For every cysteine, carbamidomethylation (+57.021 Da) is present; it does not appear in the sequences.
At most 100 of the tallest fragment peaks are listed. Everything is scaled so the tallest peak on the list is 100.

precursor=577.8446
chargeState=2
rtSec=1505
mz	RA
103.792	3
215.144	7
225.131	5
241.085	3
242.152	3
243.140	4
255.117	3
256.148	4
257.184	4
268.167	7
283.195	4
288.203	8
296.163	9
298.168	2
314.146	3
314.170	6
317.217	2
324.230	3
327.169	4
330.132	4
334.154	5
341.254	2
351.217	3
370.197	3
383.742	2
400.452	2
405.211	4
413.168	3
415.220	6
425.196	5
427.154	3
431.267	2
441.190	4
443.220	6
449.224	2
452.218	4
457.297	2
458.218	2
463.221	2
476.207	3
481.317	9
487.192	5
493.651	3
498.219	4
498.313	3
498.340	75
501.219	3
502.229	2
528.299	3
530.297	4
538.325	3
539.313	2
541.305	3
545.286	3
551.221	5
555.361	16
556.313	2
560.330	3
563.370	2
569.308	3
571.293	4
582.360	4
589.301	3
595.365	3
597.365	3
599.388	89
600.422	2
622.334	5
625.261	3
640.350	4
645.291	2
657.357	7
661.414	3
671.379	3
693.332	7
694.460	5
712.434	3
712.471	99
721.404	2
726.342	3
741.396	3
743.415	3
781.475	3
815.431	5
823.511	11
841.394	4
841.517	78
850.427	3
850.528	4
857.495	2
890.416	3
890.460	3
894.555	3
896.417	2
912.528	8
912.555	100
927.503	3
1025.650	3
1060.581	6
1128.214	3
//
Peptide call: ELAELTPIIR - firm, 99%
Monoisotopic mass: 1153.6707 Da | Precursor mass error: +3.4 ppm | Matched intensity: 65% | Bond coverage: 7 of 9 | Stretches of unproven order: P7-I8, I9-R10
Annotated peaks: y2 = 288.203 | b3-18 = 296.163 | b3 = 314.170 | internal-PII = 324.230 | a4 = 415.220 | b4-18 = 425.196 | b4 = 443.220 | y4-17 = 481.317 | y4 = 498.340 | y5-17 = 582.360 | y5 = 599.388 | b6 = 657.357 | y6-18 = 694.460 | y6 = 712.471 | y7-18 = 823.511 | y7 = 841.517 | y8-18 = 894.555 | y8 = 912.555 | y9 = 1025.650

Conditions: Protease used: trypsin. MS instrument: timsTOF Pro.